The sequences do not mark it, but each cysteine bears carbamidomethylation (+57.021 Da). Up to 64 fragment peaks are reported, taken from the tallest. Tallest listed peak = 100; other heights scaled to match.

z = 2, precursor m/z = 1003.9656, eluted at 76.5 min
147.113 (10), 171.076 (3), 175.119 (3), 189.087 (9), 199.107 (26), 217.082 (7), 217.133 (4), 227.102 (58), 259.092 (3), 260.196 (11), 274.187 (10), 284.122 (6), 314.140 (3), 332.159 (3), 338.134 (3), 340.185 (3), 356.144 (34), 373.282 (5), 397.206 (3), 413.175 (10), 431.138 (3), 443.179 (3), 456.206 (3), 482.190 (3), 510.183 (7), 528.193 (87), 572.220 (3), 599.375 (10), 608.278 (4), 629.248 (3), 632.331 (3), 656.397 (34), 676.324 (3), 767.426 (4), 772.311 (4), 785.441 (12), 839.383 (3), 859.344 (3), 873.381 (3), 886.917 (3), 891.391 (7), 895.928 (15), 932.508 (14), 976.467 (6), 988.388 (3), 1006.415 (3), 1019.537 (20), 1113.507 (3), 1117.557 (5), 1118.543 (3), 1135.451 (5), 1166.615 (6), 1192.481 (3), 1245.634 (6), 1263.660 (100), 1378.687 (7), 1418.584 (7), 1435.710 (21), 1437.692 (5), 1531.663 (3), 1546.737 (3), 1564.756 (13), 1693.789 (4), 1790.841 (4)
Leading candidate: SEPEEGDPFSFEGPEIIK
Assignment confidence: secure, 99%
PTMs: none
Calculated mass: 2005.9157 Da
Mass error: +0.5 ppm
Backbone bonds with an ion: 15 of 17
From protein: Nucleosome assembly protein 1-like 1 (DPMN_000797, A0A9D4RQ98)
Protein positions: 258-275
Protein's organism: Dreissena polymorpha
Residues whose order the peaks leave open: S1-E2, P14-E15
Fragment annotation: 147.11 y1+ | 189.09 a2+ | 199.11 internal EP-CO | 217.08 b2+ | 227.10 internal EP | 259.09 internal EE | 260.20 y2+ | 284.12 internal EGP | 332.16 internal PFS | 338.13 internal EPE-H2O | 340.19 internal PEI | 356.14 internal EPE | 373.28 y3+ | 397.21 internal GPEI | 431.14 internal EEGD | 443.18 b4+ | 528.19 internal PEEGD | 572.22 b5+ | 599.38 y5+ | 629.25 b6+ | 632.33 y11++ | 656.40 y6+ | 767.43 y7-H2O+ | 785.44 y7+ | 886.92 y16-H2O++ | 895.93 y16++ | 932.51 y8+ | 988.39 b9+ | 1019.54 y9+ | 1166.62 y10+ | 1263.66 y11+ | 1378.69 y12+ | 1435.71 y13+ | 1546.74 y14-H2O+ | 1564.76 y14+ | 1693.79 y15+ | 1790.84 y16+

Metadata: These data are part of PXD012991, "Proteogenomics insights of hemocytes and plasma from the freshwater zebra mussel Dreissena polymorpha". This sample is of Dreissena polymorpha origin. The digestion used trypsin. Analysis was carried out on Q Exactive.